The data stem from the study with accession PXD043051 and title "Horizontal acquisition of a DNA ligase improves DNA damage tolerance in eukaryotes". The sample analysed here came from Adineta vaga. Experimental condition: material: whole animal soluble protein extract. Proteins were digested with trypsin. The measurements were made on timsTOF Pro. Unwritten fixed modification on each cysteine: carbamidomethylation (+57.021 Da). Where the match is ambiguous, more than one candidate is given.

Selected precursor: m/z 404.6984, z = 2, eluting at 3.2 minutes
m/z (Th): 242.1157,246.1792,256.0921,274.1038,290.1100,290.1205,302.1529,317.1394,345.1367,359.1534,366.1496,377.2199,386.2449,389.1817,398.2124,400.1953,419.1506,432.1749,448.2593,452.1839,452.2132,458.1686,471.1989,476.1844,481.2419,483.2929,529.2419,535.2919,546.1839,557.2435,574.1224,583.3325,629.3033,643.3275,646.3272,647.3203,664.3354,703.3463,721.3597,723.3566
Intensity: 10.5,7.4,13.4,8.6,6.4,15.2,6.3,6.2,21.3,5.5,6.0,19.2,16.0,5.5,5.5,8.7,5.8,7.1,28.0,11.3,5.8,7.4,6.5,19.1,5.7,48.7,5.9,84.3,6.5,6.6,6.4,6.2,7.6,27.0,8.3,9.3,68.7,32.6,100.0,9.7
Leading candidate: SGEAAM(+15.99)VK, probability 0.98
Molecular formula: C32H57N9O13S | Monoisotopic mass: 807.3797 Da | Precursor mass error: +3.2 ppm | Matched intensity: 50% | Cleavages seen: 5 of 7 | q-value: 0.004
Ions assigned: y_2 (246.18), y_5 (535.29), y_6 (664.34), y_7 (721.36), b_3 (274.10), b_4 (345.14), y_6-H2O (646.33), y_7-H2O (703.35), b_3-H2O (256.09)